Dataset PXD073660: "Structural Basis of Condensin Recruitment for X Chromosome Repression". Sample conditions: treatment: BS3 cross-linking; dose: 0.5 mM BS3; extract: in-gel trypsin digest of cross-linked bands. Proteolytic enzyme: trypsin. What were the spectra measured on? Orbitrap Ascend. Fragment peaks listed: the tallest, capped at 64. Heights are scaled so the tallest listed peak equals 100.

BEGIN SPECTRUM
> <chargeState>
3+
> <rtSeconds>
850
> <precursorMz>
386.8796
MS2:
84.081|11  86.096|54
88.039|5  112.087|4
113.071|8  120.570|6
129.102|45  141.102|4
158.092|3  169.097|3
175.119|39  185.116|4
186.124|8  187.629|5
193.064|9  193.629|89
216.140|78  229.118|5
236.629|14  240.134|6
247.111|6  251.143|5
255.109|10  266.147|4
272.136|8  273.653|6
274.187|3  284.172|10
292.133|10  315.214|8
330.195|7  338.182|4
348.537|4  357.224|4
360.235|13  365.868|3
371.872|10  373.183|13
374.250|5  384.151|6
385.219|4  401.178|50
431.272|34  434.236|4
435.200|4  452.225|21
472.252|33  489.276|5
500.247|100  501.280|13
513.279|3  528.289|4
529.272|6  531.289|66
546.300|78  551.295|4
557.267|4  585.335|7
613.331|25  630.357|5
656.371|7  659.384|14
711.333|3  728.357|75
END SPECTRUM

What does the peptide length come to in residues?
9 residues long.

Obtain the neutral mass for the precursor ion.
It comes to 1157.617 Da, via (m/z − 1.00728) × 3.

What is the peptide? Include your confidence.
{"DREVLDAK[+57.0215]R": 0.90}

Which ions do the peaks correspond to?
86.096,immonium L/I
88.039,a_1
112.087,immonium R-NH3
158.092,y_1-NH3
175.119,y_1
216.140,y_3^2
229.118,internal-EV
255.109,b_2-NH3
272.136,b_2
273.653,y_4^2
330.195,y_5^2
348.537,y_8^3
360.235,y_2
373.183,a_3
384.151,b_3-NH3
385.219,internal-REV
401.178,b_3
431.272,y_3
472.252,a_4
500.247,b_4
528.289,y_4-H2O
529.272,y_4-NH3
546.300,y_4
585.335,a_5
613.331,b_5
659.384,y_5
711.333,b_6-NH3
728.357,b_6